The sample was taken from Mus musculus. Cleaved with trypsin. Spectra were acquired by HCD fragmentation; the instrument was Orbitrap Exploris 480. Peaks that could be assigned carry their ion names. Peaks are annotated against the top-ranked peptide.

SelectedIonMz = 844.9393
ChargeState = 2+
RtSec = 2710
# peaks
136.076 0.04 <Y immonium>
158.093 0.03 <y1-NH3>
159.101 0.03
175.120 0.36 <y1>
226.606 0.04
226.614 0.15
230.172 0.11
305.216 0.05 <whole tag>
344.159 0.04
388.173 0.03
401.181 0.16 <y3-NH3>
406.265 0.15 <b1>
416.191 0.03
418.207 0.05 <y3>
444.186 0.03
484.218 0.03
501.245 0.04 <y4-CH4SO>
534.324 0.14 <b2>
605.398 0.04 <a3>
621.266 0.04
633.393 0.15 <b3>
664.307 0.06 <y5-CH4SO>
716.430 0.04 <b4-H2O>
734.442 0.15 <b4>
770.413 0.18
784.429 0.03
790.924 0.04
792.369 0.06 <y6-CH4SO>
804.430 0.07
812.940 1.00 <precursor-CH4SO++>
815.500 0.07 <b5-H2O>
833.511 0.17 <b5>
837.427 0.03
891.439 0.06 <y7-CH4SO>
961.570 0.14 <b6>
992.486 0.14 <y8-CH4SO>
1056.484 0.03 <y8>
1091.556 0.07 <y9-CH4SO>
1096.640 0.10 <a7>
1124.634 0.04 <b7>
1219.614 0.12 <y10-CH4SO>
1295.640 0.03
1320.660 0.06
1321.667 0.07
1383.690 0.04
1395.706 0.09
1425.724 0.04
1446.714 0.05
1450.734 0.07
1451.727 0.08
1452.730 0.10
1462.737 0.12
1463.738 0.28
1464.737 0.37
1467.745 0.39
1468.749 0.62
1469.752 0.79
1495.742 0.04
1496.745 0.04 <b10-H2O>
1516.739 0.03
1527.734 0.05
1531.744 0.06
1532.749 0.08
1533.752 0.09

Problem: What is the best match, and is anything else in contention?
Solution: (+304.21)-TQVTVQYM(+15.99)QDR
Estimated confidence: 99%